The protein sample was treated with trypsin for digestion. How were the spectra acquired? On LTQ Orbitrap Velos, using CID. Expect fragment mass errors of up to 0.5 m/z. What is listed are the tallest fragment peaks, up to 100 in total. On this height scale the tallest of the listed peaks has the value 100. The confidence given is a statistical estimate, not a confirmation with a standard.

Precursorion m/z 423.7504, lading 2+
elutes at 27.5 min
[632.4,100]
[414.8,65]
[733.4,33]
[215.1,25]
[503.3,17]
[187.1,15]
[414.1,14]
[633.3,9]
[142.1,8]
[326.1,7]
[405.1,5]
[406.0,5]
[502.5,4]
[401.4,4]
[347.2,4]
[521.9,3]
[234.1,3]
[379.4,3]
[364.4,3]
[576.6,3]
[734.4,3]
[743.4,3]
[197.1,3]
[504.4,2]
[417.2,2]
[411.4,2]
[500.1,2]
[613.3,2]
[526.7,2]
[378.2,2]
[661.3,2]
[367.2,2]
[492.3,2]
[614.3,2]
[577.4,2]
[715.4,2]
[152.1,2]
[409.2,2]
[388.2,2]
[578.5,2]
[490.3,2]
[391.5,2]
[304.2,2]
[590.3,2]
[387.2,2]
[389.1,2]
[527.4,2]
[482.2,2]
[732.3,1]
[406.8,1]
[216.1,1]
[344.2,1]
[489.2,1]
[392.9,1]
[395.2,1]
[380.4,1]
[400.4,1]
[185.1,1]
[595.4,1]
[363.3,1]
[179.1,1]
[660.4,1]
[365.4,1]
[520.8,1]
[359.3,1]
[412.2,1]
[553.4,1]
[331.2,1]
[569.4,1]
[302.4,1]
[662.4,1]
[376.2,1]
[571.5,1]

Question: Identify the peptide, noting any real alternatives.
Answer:
* ITEGVLSK - 99%

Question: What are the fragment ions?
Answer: 187.1 = a(2); 197.1 = b(2)-18; 215.1 = b(2); 234.1 = y(2); 326.1 = b(3)-18; 347.2 = y(3); 367.2 = y(7)^2; 414.8 = prec-18^2; 500.1 = b(5); 503.3 = y(5); 504.4 = y(5) M+1; 613.3 = b(6); 632.4 = y(6); 633.3 = y(6) M+1; 733.4 = y(7); 734.4 = y(7) M+1

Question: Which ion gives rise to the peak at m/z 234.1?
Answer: mz=234.1; ion=y(2); description=the last 2 residues (SK), charge 1+

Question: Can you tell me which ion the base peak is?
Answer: At m/z 632.4: y(6), corresponding to the last 6 residues (EGVLSK), charge 1+.